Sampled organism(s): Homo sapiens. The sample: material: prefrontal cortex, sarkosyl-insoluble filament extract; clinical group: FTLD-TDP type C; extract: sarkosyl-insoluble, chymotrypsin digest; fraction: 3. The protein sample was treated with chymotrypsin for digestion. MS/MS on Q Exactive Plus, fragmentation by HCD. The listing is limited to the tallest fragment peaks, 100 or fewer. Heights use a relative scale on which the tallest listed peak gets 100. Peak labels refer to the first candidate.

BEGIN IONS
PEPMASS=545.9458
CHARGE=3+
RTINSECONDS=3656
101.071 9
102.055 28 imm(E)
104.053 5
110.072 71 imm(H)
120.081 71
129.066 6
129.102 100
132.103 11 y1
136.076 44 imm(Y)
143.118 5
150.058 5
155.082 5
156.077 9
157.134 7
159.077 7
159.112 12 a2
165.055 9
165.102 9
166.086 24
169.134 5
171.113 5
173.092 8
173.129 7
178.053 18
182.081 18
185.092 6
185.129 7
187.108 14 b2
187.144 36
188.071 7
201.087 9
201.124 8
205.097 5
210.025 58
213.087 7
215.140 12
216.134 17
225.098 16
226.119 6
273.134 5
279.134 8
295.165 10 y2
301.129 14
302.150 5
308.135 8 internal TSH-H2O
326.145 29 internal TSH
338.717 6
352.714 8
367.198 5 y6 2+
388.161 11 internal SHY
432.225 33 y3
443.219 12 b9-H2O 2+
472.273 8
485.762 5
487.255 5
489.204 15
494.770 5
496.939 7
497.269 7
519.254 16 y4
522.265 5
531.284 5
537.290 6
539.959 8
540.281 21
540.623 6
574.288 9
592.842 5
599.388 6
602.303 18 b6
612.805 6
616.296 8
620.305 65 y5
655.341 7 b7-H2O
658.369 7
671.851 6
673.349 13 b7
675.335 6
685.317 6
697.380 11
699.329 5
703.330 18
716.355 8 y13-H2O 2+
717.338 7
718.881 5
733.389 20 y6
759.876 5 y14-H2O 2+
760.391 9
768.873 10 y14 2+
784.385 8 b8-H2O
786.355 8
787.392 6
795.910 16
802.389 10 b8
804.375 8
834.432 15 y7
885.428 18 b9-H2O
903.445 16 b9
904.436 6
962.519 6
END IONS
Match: VSKTGEAETITSHYL, probability 0.99
Modifications: none
Elemental formula: C71H114N18O26
Precursor error: +0.2 ppm
Share of listed intensity explained: 38%
Bonds covered: 11 of 14
Specificity: one end was not made by the enzyme